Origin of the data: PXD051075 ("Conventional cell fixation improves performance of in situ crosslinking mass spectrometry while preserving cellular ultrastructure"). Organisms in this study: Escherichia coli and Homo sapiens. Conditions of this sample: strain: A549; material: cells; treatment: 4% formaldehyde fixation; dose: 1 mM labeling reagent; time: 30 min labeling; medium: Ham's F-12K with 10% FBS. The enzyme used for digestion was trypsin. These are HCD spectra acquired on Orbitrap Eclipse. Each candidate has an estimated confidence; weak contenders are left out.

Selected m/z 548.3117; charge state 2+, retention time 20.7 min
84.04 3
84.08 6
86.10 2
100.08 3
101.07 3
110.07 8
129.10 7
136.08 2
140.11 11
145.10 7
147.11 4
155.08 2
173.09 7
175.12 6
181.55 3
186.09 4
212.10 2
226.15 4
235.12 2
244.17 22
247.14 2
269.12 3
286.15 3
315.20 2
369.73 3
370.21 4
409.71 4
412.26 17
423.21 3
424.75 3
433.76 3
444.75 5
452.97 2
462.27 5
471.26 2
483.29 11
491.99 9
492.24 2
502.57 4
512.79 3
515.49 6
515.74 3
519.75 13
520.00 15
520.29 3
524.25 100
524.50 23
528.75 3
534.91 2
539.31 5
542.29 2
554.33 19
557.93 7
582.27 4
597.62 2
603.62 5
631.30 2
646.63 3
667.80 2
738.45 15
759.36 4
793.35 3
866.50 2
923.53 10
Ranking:
- ATGQK[Propionyl]AAPAPK: highly likely, 90%
Modified residues: propionylation on K5; Precursor mass error: +0.4 ppm; Matched intensity: 38%; Bond coverage: 10 of 10; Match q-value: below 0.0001; Protein match: Large ribosomal subunit protein eL14 (RPL14, P50914); Protein positions: 183-193; Precursor neutral mass: 1094.609 Da; Residues the ladder does not order: none
Identified fragments: {"84.04": "Imm-Q-NH3", "84.08": "Imm-K-NH3", "101.07": "Imm-Q", "129.10": "y1-H2O", "145.10": "a2", "147.11": "y1", "155.08": "b2-H2O", "173.09": "b2", "212.10": "b3-H2O", "226.15": "y2-H2O", "244.17": "y2", "315.20": "y3", "369.73": "y7^2", "370.21": "GQK[Propionyl] internal", "412.26": "y4", "433.76": "y8^2", "462.27": "y9^2", "471.26": "TGQK[Propionyl] internal", "483.29": "y5", "512.79": "y10^2", "539.31": "p-H2O^2", "542.29": "b5", "554.33": "y6", "738.45": "y7", "866.50": "y8", "923.53": "y9"}